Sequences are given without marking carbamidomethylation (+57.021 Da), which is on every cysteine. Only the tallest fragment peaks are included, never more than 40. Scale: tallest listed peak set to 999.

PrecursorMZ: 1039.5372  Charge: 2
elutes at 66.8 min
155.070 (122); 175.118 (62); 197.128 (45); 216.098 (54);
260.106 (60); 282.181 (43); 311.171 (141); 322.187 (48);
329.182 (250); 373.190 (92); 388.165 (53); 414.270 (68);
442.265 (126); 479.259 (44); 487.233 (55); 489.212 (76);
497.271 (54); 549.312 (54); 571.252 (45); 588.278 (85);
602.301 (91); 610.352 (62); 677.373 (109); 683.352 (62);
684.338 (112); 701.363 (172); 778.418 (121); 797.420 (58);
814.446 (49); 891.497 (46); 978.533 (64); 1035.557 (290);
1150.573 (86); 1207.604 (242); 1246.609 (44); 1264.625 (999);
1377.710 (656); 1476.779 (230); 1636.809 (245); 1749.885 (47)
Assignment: ITNLCVIGGDGSLTGANIFR
Est. probability: 0.50
Other candidates: ITNLCVIGGDGSLTGANLFR (confidence 0.50)
The I/L forms fit the peaks equally well.
Labelled peaks for the leading candidate: 1264.625 is y13, 1377.710 is y14, 1035.557 is y10, 329.182 is b3, 1636.809 is y16, 1207.604 is y12, 1476.779 is y15, 701.363 is b6, 311.171 is b3-H2O, 442.265 is b4, 778.418 is y7, 684.338 is b6-NH3, 677.373 is y6, 373.190 is int. LCV, 602.301 is b5, 1150.573 is y11, 489.212 is int. TNLC, 414.270 is a4, 978.533 is y9, 175.118 is y1, 683.352 is b6-H2O, 260.106 is int. CV, 797.420 is b7-NH3, 487.233 is int. NLCV, 549.312 is y4, 216.098 is int. TN, 388.165 is int. NLC, 814.446 is b7, 322.187 is y2, 1749.885 is y17, 891.497 is y8, 197.128 is b2-H2O, 1246.609 is y13-H2O

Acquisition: This sample is of Homo sapiens origin. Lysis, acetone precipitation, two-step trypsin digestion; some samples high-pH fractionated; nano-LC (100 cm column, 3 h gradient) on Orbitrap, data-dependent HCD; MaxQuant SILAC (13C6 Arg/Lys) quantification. Recorded for this sample: strain: HCA2-hTert; material: primary fibroblasts; genotype: ATG5 knockout; treatment: heavy SILAC labeling (13C6 Arg, 13C6 Lys); time: 4 days of labeling; medium: SILAC MEM with 15% dialyzed FBS; setting: confluent quiescent culture; fraction: 8. MS/MS fragmentation: HCD.